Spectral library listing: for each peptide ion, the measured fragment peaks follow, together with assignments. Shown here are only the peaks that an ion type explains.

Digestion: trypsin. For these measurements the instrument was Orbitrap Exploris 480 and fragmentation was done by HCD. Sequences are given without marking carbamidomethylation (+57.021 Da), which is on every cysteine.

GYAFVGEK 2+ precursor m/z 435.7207
193.097 = 1000 = a2;
650.351 = 665 = y6;
136.076 = 554 = imm(Y);
221.092 = 273 = b2;
579.314 = 240 = y5;
129.102 = 235 = y1-18;
120.081 = 213 = imm(F);
333.176 = 200 = y3;
432.245 = 158 = y4;
147.113 = 155 = y1;
157.097 = 99 = internal VG;
130.086 = 86 = y1-17;
219.111 = 72 = internal AF;
292.130 = 66 = b3;
191.117 = 47 = internal AF-28;
207.112 = 40 = internal YA-28;
235.107 = 39 = internal YA;
258.143 = 37 = y2-18;
276.154 = 35 = y2
ID confidence: almost certain

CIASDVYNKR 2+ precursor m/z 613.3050
246.127 = 1000 = a2;
952.485 = 792 = y8;
881.447 = 303 = y7;
274.122 = 276 = b2;
679.388 = 125 = y5;
794.417 = 104 = y6;
345.159 = 103 = b3;
580.321 = 95 = y4;
662.366 = 94 = y5-17;
175.119 = 89 = y1;
604.794 = 82 = prec-17^2+;
133.043 = 81 = a1;
476.746 = 56 = y8^2+;
604.302 = 50 = prec-18^2+;
934.483 = 46 = y8-18;
141.066 = 43 = internal AS-18;
159.076 = 43 = internal AS;
136.076 = 31 = imm(Y);
776.403 = 30 = y6-18;
1065.568 = 30 = y9;
417.257 = 28 = y3
ID confidence: almost certain

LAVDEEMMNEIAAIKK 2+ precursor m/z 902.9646
185.129 = 1000 = b2;
1017.577 = 679 = y9;
1148.616 = 654 = y10;
1521.729 = 614 = y13;
1277.660 = 508 = y11;
129.102 = 506 = y1-18;
886.545 = 476 = y8;
275.208 = 423 = y2;
810.904 = 383 = y14^2+;
1406.705 = 337 = y12;
530.368 = 334 = y5;
761.363 = 327 = y13^2+;
147.113 = 294 = y1;
157.134 = 291 = a2;
893.946 = 286 = prec-18^2+;
459.328 = 263 = y4;
657.311 = 198 = b6;
846.928 = 180 = y15^2+ isotope;
388.292 = 177 = y3;
399.225 = 175 = b4;
374.119 = 162 = internal DEE;
643.455 = 159 = y6;
846.420 = 158 = y15^2+;
788.356 = 156 = b7;
1620.811 = 155 = y14;
284.199 = 145 = b3;
143.118 = 132 = internal AV-28;
772.506 = 129 = y7;
1162.470 = 127 = b10;
245.078 = 114 = internal DE;
171.113 = 110 = internal AV;
1259.661 = 103 = y11-18;
703.860 = 99 = y12^2+;
286.141 = 99 = internal AVD
ID confidence: almost certain

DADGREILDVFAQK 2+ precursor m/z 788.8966
638.357 = 1000 = y11^2+;
120.081 = 914 = imm(F);
129.102 = 786 = y1-18;
731.388 = 784 = y13^2+;
147.113 = 668 = y1;
985.459 = 656 = b9;
275.170 = 566 = y2;
258.143 = 560 = y2-17;
1302.632 = 522 = b12;
1084.532 = 456 = b10;
101.071 = 362 = imm(Q);
1231.597 = 340 = b11;
346.210 = 325 = y3
ID confidence: highly likely

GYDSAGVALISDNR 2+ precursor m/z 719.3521
788.426 = 1000 = y7;
944.516 = 908 = y9;
193.097 = 381 = a2;
717.390 = 381 = y6;
491.220 = 350 = y4;
604.305 = 307 = y5;
289.161 = 265 = y2;
1015.551 = 254 = y10;
136.076 = 252 = imm(Y);
221.092 = 193 = b2;
1217.613 = 178 = y12;
1102.586 = 173 = y11;
336.119 = 167 = b3;
228.134 = 104 = internal AGV;
175.119 = 94 = y1;
331.124 = 79 = internal DSAG;
650.279 = 74 = b7;
203.066 = 65 = internal DS;
710.351 = 61 = prec-18^2+;
423.151 = 61 = b4;
494.188 = 54 = b5;
551.206 = 54 = b6;
721.313 = 52 = b8;
476.173 = 51 = b5-18
ID confidence: almost certain

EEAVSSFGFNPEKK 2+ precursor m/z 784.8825
1140.568 = 1000 = y10;
129.102 = 497 = y1-18;
330.128 = 474 = b3;
1053.535 = 340 = y9;
775.877 = 333 = prec-18^2+;
819.436 = 314 = y7;
312.118 = 263 = b3-18;
966.498 = 253 = y8;
501.304 = 251 = y4;
259.092 = 251 = b2;
147.113 = 227 = y1;
1239.634 = 196 = y11;
231.097 = 160 = a2;
1310.683 = 148 = y12;
570.790 = 118 = y10^2+;
275.208 = 113 = y2;
241.082 = 107 = b2-18;
411.186 = 106 = b4-18;
429.199 = 97 = b4;
615.345 = 91 = y5;
620.317 = 91 = y11^2+
ID confidence: almost certain